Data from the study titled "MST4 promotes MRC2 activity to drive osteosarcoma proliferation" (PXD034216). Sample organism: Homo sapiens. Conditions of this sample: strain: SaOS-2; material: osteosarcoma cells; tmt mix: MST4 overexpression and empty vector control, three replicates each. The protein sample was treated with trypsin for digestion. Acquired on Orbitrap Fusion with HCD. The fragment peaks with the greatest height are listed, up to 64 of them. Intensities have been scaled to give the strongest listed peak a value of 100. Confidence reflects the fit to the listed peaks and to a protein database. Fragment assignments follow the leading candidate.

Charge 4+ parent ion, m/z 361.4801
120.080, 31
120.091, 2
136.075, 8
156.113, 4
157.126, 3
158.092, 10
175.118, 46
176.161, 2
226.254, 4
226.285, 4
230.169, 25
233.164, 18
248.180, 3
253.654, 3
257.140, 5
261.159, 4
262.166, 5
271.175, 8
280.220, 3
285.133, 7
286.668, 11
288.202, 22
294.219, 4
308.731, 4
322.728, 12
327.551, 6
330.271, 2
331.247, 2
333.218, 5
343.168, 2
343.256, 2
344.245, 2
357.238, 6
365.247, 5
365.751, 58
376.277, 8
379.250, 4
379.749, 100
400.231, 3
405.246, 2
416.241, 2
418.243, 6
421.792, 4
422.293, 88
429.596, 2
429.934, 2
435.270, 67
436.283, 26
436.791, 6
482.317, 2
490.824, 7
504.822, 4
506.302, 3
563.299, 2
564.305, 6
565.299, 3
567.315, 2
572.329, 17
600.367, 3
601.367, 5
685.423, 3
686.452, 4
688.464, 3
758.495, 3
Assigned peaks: y1 +R 175.118, y2 +I 288.202, y3 +F 435.270, y4 +H 572.329, y4²⁺ 286.668, y6²⁺ +NL 400.231, b1²⁺ +(tmt)-K(tmt) 294.219, b2²⁺ +G 322.728, b3 +N 758.495, b3²⁺ 379.749, b5²⁺ +LH 504.822, y1-NH3 158.092, y2-NH3 271.175, y3-NH3 418.243, int FI-CO 233.164, int HF-CO 257.140, int FI 261.159, int HF 285.133, Imm-F 120.080, intact tag 230.169
Sequences that fit:
1. (tmt)-K(tmt)GNLHFIR: 0.99
Chemical formula: C61[13C]8H113N17[15N]2O14 | Error: -0.7 ppm | Matched intensity: 55% | Bond coverage: 7 of 7 | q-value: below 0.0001 | Neutral mass: 1441.891 Da